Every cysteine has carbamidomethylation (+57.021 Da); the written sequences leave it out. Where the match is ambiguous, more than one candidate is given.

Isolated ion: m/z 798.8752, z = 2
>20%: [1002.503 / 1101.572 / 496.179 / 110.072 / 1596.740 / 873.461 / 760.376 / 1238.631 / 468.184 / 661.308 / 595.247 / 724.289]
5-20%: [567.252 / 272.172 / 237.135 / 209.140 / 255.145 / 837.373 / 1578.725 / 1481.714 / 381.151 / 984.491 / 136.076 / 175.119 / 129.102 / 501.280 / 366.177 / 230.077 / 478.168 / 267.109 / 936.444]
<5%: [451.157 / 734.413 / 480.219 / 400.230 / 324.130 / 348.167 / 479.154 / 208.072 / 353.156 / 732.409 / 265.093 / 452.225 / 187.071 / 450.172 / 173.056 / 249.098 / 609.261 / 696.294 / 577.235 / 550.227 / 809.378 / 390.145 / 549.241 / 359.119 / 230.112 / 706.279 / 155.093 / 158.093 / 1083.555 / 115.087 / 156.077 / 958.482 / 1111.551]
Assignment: DGGEHVEIVCTQPR
How sure: 99%
Modified residues: only the fixed ones
Formula: C65H105N21O24S
Explained intensity: 90%
Precursor neutral mass: 1595.736 Da
Residues the ladder does not order: none
Identified fragments: H immonium at 110.07, y1-NH3 at 158.09, b2 at 173.06, y1 at 175.12, int(GE) at 187.07, int(HV-CO) at 209.14, b3 at 230.08, int(TQ) at 230.11, int(HV) at 237.14, int(EH-H2O) at 249.10, y2-NH3 at 255.15, int(EH) at 267.11, y2 at 272.17, int(GEH) at 324.13, int(EHV-H2O) at 348.17, b4 at 359.12, int(EHV) at 366.18, int(GGEH) at 381.15, int(CTQ) at 390.15, y3 at 400.23, a5 at 468.18, b5-H2O at 478.17, b5 at 496.18, y4 at 501.28, a6 at 567.25, b6-H2O at 577.24, b6 at 595.25, y5 at 661.31, a7 at 696.29, b7-H2O at 706.28, b7 at 724.29, y6 at 760.38, a8 at 809.38, b8 at 837.37, y7 at 873.46, b9 at 936.44, y8-H2O at 984.49, y8 at 1002.50, y9-H2O at 1083.56, y9 at 1101.57, y10 at 1238.63, y13 at 1481.71, precursor at 1596.74

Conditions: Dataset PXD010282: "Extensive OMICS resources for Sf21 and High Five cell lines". Organisms in this study: Spodoptera frugiperda and Trichoplusia ni. The sample: strain: Sf21; material: cells; extract: tryptic peptides, high pH reversed-phase prefractionated; method: MaxQuant Andromeda peak list, HCD FTMS. Protease used: trypsin. Fragments with a clear isotope pattern were recalculated as singly charged ions.